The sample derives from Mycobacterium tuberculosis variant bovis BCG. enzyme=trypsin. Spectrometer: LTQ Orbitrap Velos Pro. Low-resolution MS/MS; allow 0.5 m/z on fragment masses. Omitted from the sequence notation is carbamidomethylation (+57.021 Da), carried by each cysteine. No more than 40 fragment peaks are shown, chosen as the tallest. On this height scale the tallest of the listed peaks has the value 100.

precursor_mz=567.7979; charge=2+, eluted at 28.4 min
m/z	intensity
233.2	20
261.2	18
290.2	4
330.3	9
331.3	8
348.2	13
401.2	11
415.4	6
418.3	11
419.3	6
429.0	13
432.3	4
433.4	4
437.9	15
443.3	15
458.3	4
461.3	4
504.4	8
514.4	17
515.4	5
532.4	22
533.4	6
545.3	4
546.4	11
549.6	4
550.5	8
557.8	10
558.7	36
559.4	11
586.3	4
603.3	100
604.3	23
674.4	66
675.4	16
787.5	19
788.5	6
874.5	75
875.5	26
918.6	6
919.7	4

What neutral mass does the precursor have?
Taking the proton mass 1.00728 off the m/z and then multiplying by 2 gives 1133.581 Da.

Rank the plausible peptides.
FLSLAGQQDR
Probability: 0.99

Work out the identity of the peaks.
y2+ 290.2
y3+ 418.3
y4+ 546.4
y5+ 603.3
y6+ 674.4
y7+ 787.5
y8+ 874.5
y8++ 437.9
b2+ 261.2
b3+ 348.2
b4+ 461.3
b5+ 532.4
y3-NH3+ 401.2
y5-NH3+ 586.3
y8-H2O++ 429.0
b3-H2O+ 330.3
b4-H2O+ 443.3
b5-H2O+ 514.4
a2+ 233.2
a4+ 433.4
a5+ 504.4
precursor-H2O++ 558.7
b5+ iso1 533.4
y5+ iso1 604.3
y6+ iso1 675.4
y7+ iso1 788.5
y8+ iso1 875.5

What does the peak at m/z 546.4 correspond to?
m/z 546.4 is assigned as y4+, that is, the last 4 residues (QQDR), charge 1+.